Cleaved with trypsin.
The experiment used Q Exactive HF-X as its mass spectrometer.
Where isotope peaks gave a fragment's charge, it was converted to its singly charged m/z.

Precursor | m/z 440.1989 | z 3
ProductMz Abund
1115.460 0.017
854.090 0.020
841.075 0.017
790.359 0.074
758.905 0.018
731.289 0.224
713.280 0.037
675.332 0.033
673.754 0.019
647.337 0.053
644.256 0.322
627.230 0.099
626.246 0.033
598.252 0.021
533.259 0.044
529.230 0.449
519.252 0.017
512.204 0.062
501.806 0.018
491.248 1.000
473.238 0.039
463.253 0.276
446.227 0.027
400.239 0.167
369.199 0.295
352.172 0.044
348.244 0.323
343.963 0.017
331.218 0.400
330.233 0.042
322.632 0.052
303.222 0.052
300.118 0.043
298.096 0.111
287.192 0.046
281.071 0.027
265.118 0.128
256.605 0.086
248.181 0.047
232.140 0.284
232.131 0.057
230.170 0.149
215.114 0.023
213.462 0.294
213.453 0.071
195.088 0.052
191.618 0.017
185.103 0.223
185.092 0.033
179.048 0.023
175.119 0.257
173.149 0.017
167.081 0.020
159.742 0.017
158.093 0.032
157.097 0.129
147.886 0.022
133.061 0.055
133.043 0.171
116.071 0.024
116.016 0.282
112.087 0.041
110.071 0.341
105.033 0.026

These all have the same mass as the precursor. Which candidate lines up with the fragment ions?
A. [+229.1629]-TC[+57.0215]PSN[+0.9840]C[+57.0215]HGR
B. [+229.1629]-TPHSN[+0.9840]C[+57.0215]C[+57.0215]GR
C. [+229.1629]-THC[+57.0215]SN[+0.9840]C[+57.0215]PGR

[+229.1629]-TC[+57.0215]PSN[+0.9840]C[+57.0215]HGR, listed as A. The b and y ion matches total 13 for A, 3 for B and 3 for C.

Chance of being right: 99%
Explained peaks:
* 175.12 = y1
* 232.14 = y2
* 369.20 = y3
* 185.10 = y3++
* 529.23 = y4
* 265.12 = y4++
* 644.26 = y5
* 322.63 = y5++
* 731.29 = y6
* 331.22 = b1
* 491.25 = b2
* 675.33 = b4
* 790.36 = b5
* 158.09 = y1-NH3
* 215.11 = y2-NH3
* 352.17 = y3-NH3
* 512.20 = y4-NH3
* 256.61 = y4-NH3++
* 627.23 = y5-NH3
* 713.28 = y6-H2O
* 473.24 = b2-H2O
* 303.22 = a1
* 463.25 = a2
* 647.34 = a4
* 157.10 = PS-CO internal
* 167.08 = PS-H2O internal
* 185.09 = PS internal
* 195.09 = HG internal
* 298.10 = C[+57.0215]H internal
* 300.12 = PSN[+0.9840] internal
* 110.07 = imm(H)
* 112.09 = imm(R-NH3)
* 133.04 = imm(C(cam))
* 230.17 = whole tag